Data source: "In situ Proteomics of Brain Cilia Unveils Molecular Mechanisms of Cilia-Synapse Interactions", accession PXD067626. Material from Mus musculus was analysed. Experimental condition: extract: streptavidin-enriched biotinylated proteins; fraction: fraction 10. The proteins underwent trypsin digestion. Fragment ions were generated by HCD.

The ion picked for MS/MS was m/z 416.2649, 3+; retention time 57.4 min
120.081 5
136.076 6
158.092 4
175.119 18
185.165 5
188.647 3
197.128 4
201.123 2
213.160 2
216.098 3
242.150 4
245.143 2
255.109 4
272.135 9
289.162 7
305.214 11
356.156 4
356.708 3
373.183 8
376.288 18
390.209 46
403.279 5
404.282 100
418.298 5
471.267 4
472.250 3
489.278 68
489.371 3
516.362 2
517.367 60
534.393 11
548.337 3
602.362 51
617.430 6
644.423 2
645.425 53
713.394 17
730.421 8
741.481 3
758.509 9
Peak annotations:
y1 +R: 175.119
y2 +N: 289.162
y3 +T: 390.209
y4 +V: 489.278
y4(2+): 245.143
y5 +I: 602.362
y6 +Q: 730.421
b1 +(+304.21)-V: 404.282
b2 +L: 517.367
b3 +Q: 645.425
b4 +I: 758.509
y1-NH3: 158.092
y2-NH3: 272.135
y3-NH3: 373.183
y4-H2O: 471.267
y4-NH3: 472.250
y6-NH3: 713.394
y6-H2O(2+): 356.708
b4-NH3: 741.481
a1: 376.288
a2: 489.371
a3: 617.430
internal IV-CO: 185.165
internal VT: 201.123
internal IV: 213.160
internal TN: 216.098
internal LQ: 242.150
whole tag: 305.214
Interpretation: (+304.21)-VLQIVTNR, 99%
Modifications: a TMTpro tag on the N-terminus
Molecular formula: C49[13C]7H100N14[15N]2O15
Error: -0.1 ppm
Backbone bonds with an ion: 7 of 7
Protein match: AP-2 complex subunit alpha-1 (Ap2a1, P17426)
Protein positions: 465-472
Species: Mus musculus
Precursor neutral mass: 1245.773 Da
Stretches of unproven order: none